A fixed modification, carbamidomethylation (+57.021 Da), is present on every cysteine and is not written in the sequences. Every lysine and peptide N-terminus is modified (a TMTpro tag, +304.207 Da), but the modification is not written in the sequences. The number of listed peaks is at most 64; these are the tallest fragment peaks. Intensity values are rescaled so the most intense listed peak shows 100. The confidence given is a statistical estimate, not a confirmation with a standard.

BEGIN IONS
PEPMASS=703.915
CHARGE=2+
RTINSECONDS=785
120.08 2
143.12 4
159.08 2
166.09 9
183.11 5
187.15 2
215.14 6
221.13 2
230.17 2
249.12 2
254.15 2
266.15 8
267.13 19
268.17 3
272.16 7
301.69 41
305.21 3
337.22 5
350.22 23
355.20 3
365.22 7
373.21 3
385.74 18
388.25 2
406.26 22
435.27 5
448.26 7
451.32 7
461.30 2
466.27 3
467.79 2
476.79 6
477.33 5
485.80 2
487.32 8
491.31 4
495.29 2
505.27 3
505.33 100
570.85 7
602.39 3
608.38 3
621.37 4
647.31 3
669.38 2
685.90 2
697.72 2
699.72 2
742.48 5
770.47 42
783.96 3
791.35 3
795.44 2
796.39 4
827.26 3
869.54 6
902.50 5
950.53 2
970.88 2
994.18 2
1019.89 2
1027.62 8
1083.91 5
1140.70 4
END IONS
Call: TVPPAVTGITF
Confidence: very strong, 99%
Mods: only the fixed ones | Elemental formula: C60[13C]7H108N12[15N]2O18 | Calculated mass: 1405.8142 Da | Backbone bonds with an ion: 8 of 10 | Species: Homo sapiens
Peak assignments: 505.33 b2+ | 770.47 b5+ | 406.26 b1+ | 267.13 y2+ | 166.09 y1+ | 1027.62 b8+ | 487.32 b2-H2O+ | 266.15 int. PPA | 365.22 int. VPPA | 272.16 int. AVT | 869.54 b6+ | 215.14 int. IT | 742.48 a5+ | 477.33 a2+ | 902.50 y9+ | 1140.70 b9+ | 602.39 b3+ | 373.21 int. TGIT | 466.27 int. PPAVT | 268.17 int. PAV | 305.21 tag ion | 187.15 int. IT-CO | 249.12 y2-H2O+ | 254.15 int. AVT-H2O | 120.08 imm(F) | 159.08 int. TG

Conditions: Sample: Homo sapiens. Recorded for this sample: run type: fraction series; material: spinal cord tissue; extract: high-pH reversed-phase peptide fraction; fraction: 05. Proteins were digested with trypsin. Mass spectrometer: Orbitrap Astral. Fragmentation method: HCD.